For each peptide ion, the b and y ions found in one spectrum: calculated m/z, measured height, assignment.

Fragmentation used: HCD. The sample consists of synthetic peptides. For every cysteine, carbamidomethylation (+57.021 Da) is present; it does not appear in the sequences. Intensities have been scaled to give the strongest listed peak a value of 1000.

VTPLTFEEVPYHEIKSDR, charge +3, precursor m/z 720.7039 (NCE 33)
175.119[393] y1;
201.123[322] b2;
298.176[48] b3;
377.178[60] y3;
442.733[155] y7²⁺;
505.273[95] y4;
572.791[548] y9²⁺;
618.357[155] y5;
622.325[179] y10²⁺;
686.846[60] y11²⁺;
747.400[202] y6;
751.368[131] y12²⁺;
824.902[155] y13²⁺;
875.426[357] y14²⁺;
884.458[167] y7;
917.461[48] b8;
931.968[107] y15²⁺;
980.494[143] y16²⁺;
1047.522[95] y8;
1144.575[1000] y9;
1243.643[95] y10;
1372.686[83] y11;
1501.728[71] y12

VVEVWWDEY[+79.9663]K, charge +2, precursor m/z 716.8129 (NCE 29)
147.113[60] y1;
199.144[670] b2;
328.187[690] b3;
390.142[220] y2;
427.255[170] b4;
503.689[100] y6²⁺;
519.185[160] y3;
553.223[20] y7²⁺;
613.334[50] b5;
634.212[360] y4;
820.291[690] y5;
1006.371[1000] y6;
1105.439[430] y7;
1234.482[570] y8;
1333.550[70] y9

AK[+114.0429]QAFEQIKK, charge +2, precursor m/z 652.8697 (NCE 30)
147.113[170] y1;
275.208[320] y2;
314.182[430] b2;
388.292[110] y3;
442.241[280] b3;
513.278[110] b4;
516.350[100] y4;
617.351[400] y9²⁺;
645.393[190] y5;
660.346[90] b5;
789.389[70] b6;
792.461[300] y6;
863.499[610] y7;
917.448[90] b7;
991.557[1000] y8;
1030.532[190] b8